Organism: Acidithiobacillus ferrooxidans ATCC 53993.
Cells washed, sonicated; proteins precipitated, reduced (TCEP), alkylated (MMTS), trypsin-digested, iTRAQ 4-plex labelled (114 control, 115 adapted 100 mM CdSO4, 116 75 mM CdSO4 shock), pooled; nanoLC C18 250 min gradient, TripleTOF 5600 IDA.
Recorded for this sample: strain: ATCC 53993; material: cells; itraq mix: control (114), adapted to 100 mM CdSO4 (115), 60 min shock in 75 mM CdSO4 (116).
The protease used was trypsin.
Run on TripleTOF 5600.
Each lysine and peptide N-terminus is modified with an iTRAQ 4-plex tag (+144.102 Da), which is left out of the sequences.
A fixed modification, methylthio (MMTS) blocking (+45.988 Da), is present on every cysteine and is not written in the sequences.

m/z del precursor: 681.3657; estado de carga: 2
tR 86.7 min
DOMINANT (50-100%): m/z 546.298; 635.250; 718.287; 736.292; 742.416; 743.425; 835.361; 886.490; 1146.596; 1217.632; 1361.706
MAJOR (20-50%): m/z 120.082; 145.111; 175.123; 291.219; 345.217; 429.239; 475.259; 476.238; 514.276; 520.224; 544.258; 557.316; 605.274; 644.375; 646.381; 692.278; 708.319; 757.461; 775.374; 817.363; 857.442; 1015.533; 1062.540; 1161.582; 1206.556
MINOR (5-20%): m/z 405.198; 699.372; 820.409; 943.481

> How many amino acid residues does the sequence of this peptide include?
11 residues long.

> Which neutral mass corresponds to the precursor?
Using (m/z − 1.00728) × 2, the mass is 1360.717 Da.

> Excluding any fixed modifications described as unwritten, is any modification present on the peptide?
No.

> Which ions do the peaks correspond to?
644.375 y6
757.461 y7
886.490 y8
1015.533 y9
1146.596 y10
476.238 b3
605.274 b4
775.374 b6
145.111 tag ion

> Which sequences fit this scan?
AMEEIGLEVAR (confidence 99%)